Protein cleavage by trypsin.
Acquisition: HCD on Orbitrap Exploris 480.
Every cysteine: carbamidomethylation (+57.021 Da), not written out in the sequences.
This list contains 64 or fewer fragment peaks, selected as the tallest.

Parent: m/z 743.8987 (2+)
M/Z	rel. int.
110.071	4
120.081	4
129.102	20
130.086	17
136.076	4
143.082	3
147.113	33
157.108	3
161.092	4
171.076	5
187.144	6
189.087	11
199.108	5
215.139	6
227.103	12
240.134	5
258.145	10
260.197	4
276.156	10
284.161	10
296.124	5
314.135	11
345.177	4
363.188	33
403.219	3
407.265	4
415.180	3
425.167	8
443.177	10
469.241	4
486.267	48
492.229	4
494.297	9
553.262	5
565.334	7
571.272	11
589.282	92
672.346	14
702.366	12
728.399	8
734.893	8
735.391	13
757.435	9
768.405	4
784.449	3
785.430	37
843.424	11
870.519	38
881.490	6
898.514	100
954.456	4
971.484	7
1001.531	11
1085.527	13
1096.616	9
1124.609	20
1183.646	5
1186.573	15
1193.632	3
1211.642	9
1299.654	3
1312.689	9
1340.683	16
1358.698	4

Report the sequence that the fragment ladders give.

With a charge of 2+, the precursor at m/z 743.8987 amounts to 1485.783 Da as a neutral molecule.

Here is the y series, read from the C-terminus and starting from water plus a proton (19.018):
y1 147.113: +128.095 = K
y2 276.156: +129.043 = E
y3 363.188: +87.032 = S
y4 492.229: +129.041 = E
y5 589.282: +97.053 = P
y6 702.366: +113.084 = L/I
y8 1001.531: +299.165 = possibly L/I + W (order not shown)
Spacing between the final y ion and MH+: 485.26 = a stretch that the mass alone does not identify

We read the b series from the N-terminus, starting from a proton (1.007):
b 486.267: +485.260 = a stretch that the mass alone does not identify
b 672.346: +186.079 = W
b 785.430: +113.084 = L/I
b 898.514: +113.084 = L/I
b 1124.609: +226.095 = possibly E + P (order not shown)
b 1211.642: +87.033 = S
b 1340.683: +129.041 = E
The last b ion falls 128.10 short of MH+ minus water, which corresponds to K

Reading, N- to C-terminus: [gap 485.260]WLLPESEK (unresolved stretches are given as masses). L stands for leucine or isoleucine, which have the same mass.

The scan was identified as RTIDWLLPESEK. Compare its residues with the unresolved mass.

485.260 = RTID (calculated 485.260)
Its calculated mass is 1485.783 Da, and the precursor gives 1485.783.

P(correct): 99%
Assigned peaks:
129.102	y1-H2O
130.086	y1-NH3
147.113	y1
187.144	int(TI-CO)
199.108	int(PE-CO)
215.139	int(TI)
227.103	int(PE)
258.145	y2-H2O
276.156	y2
296.124	int(PES-H2O)
314.135	int(PES)
345.177	y3-H2O
363.188	y3
443.177	int(PESE)
469.241	b4-NH3
486.267	b4
492.229	y4
571.272	y5-H2O
589.282	y5
672.346	b5
702.366	y6
734.893	parent-H2O^2
735.391	parent-NH3^2
757.435	a6
768.405	b6-NH3
785.430	b6
870.519	a7
881.490	b7-NH3
898.514	b7
1001.531	y8
1096.616	a9
1124.609	b9
1183.646	a10
1193.632	b10-H2O
1211.642	b10
1312.689	y11-H2O
1340.683	b11
Likely also present: STLTNQDYASFLK, 2+, precursor 744.37. Ions: b2 189.087, y2 260.197, b4 403.219, y3 407.265, y4 494.297, y5 565.334, y6 728.399, y7 843.424, y8 971.484, y9 1085.527, y10 1186.573, y11 1299.654